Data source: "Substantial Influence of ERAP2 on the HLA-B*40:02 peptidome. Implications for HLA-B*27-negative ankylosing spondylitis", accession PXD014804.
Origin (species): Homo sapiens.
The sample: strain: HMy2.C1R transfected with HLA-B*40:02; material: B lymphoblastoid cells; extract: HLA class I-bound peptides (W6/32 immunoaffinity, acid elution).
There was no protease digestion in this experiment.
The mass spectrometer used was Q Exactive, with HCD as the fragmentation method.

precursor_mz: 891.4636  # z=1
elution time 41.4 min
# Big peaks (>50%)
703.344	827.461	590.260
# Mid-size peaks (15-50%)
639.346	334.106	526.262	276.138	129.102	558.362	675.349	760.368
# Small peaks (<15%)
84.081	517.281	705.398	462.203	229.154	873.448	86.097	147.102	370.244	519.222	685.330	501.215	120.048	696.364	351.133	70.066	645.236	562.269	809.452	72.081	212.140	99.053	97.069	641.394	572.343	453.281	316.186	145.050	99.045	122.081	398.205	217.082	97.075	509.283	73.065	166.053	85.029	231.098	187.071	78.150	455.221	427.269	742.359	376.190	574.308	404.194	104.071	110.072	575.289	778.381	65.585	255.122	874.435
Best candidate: GEM[Oxidation]KGAIGL (99%)
PTMs: oxidation on M3
Molecular formula: C37H66N10O13S
Monoisotopic mass: 890.4532 Da
Precursor mass error: +3.6 ppm
Backbone bonds with an ion: 7 of 8
Protein: Src kinase-associated phosphoprotein 2 (SKAP2, O75563)
Protein positions: 339-347
Taxon: Homo sapiens
Ions assigned: {"imm. K-NH3": 84.081, "imm. L/I": 86.097, "b2+": 187.071, "int M[Oxidation]K": 276.138, "b3+": 334.106, "int KGAI": 370.244, "b4-CH4SO+": 398.205, "int M[Oxidation]KGA": 404.194, "b5-CH4SO+": 455.221, "b4+": 462.203, "b5-H2O+": 501.215, "b5+": 519.222, "b6-CH4SO+": 526.262, "y6+": 558.362, "a6+": 562.269, "b6+": 590.260, "b7-CH4SO+": 639.346, "y7-CH4SO+": 641.394, "a7+": 675.349, "b7-H2O+": 685.330, "b8-CH4SO+": 696.364, "b7+": 703.344, "y7+": 705.398, "b8-H2O+": 742.359, "b8+": 760.368, "prec-CH4SO+": 827.461, "prec-H2O+": 873.448, "prec-NH3+": 874.435}